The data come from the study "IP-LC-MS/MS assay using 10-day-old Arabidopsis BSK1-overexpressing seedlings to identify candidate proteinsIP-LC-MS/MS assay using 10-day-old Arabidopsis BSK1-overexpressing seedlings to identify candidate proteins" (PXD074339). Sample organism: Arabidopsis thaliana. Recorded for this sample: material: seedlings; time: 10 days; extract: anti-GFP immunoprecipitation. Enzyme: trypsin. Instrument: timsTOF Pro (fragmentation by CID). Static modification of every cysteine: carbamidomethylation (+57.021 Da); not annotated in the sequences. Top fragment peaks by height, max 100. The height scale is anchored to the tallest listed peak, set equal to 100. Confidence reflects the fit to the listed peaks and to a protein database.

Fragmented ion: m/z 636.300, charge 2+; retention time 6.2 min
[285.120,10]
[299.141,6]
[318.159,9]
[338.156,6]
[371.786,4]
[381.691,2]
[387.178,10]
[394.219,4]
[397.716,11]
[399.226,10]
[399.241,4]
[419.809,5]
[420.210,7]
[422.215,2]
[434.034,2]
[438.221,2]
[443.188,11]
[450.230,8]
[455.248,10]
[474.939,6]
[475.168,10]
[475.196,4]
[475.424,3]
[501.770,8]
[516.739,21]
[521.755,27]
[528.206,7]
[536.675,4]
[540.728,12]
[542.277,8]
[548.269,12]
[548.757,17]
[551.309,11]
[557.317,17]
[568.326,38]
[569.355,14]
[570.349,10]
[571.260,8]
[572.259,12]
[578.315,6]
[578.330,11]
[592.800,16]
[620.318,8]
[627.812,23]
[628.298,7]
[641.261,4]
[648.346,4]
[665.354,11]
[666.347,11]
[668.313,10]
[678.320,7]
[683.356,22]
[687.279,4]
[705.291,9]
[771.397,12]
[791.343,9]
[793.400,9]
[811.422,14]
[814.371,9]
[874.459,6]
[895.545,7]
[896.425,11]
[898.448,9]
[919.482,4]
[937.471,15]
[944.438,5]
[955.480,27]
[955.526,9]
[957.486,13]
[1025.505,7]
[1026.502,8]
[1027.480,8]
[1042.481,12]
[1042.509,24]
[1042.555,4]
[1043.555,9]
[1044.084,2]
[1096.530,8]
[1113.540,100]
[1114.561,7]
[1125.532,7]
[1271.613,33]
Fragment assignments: {"1113.540": "y11", "568.326": "y5", "1271.613": "precursor", "521.755": "y10++", "1042.509": "y10", "683.356": "y6", "548.757": "y11-NH3++", "811.422": "y7", "548.269": "y11-H2O++", "898.448": "y8", "793.400": "y7-H2O", "299.141": "b4-H2O"}
Putative peptide: SAASGSQDIGNHK [very strong, 99%]
Chemical formula: C50H82N18O21
Theoretical neutral mass: 1270.5902 Da
Matched intensity: 34%
Precursor neutral mass: 1270.585 Da
Stretches of unproven order: S1-A2, S4-G5, I9-K13